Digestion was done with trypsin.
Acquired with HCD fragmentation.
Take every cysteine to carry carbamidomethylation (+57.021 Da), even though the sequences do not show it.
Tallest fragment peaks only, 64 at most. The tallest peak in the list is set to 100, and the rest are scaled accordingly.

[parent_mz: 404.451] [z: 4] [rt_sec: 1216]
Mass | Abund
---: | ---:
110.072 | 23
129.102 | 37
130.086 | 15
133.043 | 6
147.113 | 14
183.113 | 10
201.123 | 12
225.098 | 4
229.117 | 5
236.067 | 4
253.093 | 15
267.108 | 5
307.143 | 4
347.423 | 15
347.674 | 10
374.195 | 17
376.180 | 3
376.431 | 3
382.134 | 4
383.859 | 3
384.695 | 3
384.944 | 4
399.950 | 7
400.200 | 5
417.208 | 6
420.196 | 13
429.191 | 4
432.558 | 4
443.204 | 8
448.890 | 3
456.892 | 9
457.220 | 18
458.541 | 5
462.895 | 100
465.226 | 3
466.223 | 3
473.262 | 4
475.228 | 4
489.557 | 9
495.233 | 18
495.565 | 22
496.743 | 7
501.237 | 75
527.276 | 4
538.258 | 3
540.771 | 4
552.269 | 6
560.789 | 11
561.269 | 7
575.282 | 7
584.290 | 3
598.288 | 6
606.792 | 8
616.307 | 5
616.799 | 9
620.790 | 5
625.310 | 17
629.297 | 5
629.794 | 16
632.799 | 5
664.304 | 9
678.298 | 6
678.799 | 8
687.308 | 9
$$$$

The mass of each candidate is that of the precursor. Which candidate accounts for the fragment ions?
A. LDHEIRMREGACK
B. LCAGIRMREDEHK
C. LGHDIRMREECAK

A.

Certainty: very strong
Annotation:
* 110.07 = imm(H)
* 129.10 = y1-H2O
* 130.09 = y1-NH3
* 133.04 = imm(C(cam))
* 147.11 = y1
* 201.12 = a2
* 225.10 = internal DH-CO
* 229.12 = b2
* 253.09 = internal DH
* 267.11 = internal HE
* 307.14 = y2
* 347.42 = y11++++
* 347.67 = y11++++ isotope
* 374.20 = y9+++
* 376.18 = y12++++
* 376.43 = y12++++ isotope
* 382.13 = internal DHE
* 399.95 = precursor-H2O++++
* 400.20 = precursor-H2O++++ isotope
* 417.21 = y10+++
* 462.90 = y11+++
* 501.24 = y12+++
* 560.79 = y9++
* 616.31 = y10-H2O++
* 616.80 = y10-NH3++
* 625.31 = y10++